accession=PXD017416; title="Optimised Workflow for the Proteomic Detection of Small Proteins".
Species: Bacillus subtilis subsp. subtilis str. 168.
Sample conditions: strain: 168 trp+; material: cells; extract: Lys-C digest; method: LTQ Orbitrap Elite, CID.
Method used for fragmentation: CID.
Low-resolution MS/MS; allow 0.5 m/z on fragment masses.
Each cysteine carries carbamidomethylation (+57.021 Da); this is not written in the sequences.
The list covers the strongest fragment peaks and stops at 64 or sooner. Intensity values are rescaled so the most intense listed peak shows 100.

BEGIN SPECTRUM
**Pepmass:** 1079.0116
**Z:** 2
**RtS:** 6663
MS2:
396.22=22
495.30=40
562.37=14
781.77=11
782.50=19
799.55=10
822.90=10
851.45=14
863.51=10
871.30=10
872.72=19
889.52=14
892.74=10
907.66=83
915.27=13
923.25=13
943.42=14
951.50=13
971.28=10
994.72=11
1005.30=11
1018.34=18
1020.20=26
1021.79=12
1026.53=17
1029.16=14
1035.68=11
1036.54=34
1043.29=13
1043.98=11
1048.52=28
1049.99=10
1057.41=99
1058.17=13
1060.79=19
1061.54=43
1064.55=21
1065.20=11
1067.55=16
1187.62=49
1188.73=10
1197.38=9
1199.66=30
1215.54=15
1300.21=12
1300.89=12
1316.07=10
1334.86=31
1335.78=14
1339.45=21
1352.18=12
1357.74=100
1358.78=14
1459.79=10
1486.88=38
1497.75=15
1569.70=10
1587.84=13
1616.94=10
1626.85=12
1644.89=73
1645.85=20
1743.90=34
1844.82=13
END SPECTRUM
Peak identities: 396.22: b4-H2O | 495.30: b5-H2O | 562.37: y4 | 782.50: b8-H2O | 822.90: y14 2+ | 872.72: y15 2+ | 889.52: y7-H2O | 907.66: y7 | 923.25: y16 2+ | 1029.16: y18 2+ | 1036.54: y8 | 1199.66: y9 | 1300.89: y10 | 1357.74: y11 | 1358.78: y11 13C | 1486.88: y12 | 1587.84: y13 | 1626.85: y14-H2O | 1644.89: y14 | 1645.85: y14 13C | 1743.90: y15 | 1844.82: y16
Likeliest peptide: (+43.01)-GVLTVGTEGTYEPFTYHDK
Est. probability: 80%
Next best: none close